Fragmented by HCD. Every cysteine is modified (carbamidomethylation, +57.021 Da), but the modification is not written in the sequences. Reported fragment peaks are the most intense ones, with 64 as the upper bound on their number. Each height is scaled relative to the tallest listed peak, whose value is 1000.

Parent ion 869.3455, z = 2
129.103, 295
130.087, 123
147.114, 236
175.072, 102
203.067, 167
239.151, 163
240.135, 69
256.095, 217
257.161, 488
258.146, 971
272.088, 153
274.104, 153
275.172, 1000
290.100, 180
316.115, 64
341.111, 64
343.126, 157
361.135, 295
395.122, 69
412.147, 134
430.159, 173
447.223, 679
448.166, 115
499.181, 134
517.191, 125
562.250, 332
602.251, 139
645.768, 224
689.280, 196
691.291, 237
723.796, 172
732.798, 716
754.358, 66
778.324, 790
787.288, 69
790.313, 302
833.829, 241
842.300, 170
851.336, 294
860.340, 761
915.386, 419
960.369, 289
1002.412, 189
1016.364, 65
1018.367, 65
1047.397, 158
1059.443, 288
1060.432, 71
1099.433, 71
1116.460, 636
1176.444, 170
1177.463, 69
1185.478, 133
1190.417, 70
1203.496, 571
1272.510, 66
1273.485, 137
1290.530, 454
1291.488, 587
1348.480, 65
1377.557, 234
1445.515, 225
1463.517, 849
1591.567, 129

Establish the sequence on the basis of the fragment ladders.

Precursor record: m/z 869.3455 | charge 2+ | neutral mass 1736.676 Da.

We read the y series from the C-terminus, starting from water plus a proton (19.018):
y1 147.114: +128.096 = K
y2 275.172: +128.058 = Q
y4 447.223: +172.051 = a gap, perhaps D + G
y5 562.250: +115.027 = D
y6 691.291: +129.041 = E
y7 778.324: +87.033 = S
y8 915.386: +137.062 = H
y9 1002.412: +87.026 = S
y10 1059.443: +57.031 = G
y11 1116.460: +57.017 = G
y12 1203.496: +87.036 = S
y13 1290.530: +87.034 = S
y14 1377.557: +87.027 = S
Subtract the last y ion from the whole peptide (MH+): 360.13 = residues left unassigned

b series read N-terminus first; origin at a proton (1.007):
b? 274.104: +273.097 = a gap, perhaps C(+57.02) + L/I, or S + W
b? 361.135: +87.031 = S
b? 448.166: +87.031 = S
b? 960.369: +512.203 = residues left unassigned
b? 1047.397: +87.028 = S
b? 1176.444: +129.047 = E
b? 1291.488: +115.044 = D
b? 1463.517: +172.029 = a gap, perhaps D + G
b? 1591.567: +128.050 = Q
How far from the last b ion to MH+ minus water? 128.11 = K

Partial sequence: [gap 273.097]SSSSGGSHSED[gap 172.029]QK.

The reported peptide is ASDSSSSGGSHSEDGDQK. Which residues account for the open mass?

273.097 = ASD (calculated 273.096)
172.029 = GD (calculated 172.048)
Calculated mass 1736.672 Da; observed 1736.676 Da.

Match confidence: very high, 99%
Peak identities:
| m/z | ion |
|---|---|
| 129.10 | y1-18 |
| 130.09 | y1-17 |
| 147.11 | y1 |
| 175.07 | internal-SS |
| 203.07 | internal-SD |
| 256.10 | b3-18 |
| 257.16 | y2-18 |
| 258.15 | y2-17 |
| 272.09 | internal-SDS-18 |
| 274.10 | b3 |
| 275.17 | y2 |
| 290.10 | internal-SDS |
| 343.13 | b4-18 |
| 361.14 | b4 |
| 430.16 | b5-18 |
| 447.22 | y4 |
| 448.17 | b5 |
| 517.19 | b6-18 |
| 562.25 | y5 |
| 602.25 | y12^2 |
| 645.77 | y13^2 |
| 689.28 | y14^2 |
| 691.29 | y6 |
| 723.80 | y15-18^2 |
| 732.80 | y15^2 |
| 778.32 | y7 |
| 787.29 | b17-18^2 |
| 790.31 | y16^2 |
| 833.83 | y17^2 |
| 860.34 | parent-18^2 |
| 915.39 | y8 |
| 960.37 | b11 |
| 1002.41 | y9 |
| 1047.40 | b12 |
| 1059.44 | y10 |
| 1099.43 | y11-17 |
| 1116.46 | y11 |
| 1176.44 | b13 |
| 1185.48 | y12-18 |
| 1203.50 | y12 |
| 1272.51 | y13-18 |
| 1273.49 | y13-17 |
| 1290.53 | y13 |
| 1291.49 | b14 |
| 1348.48 | b15 |
| 1377.56 | y14 |
| 1445.52 | b16-18 |
| 1463.52 | b16 |
| 1591.57 | b17 |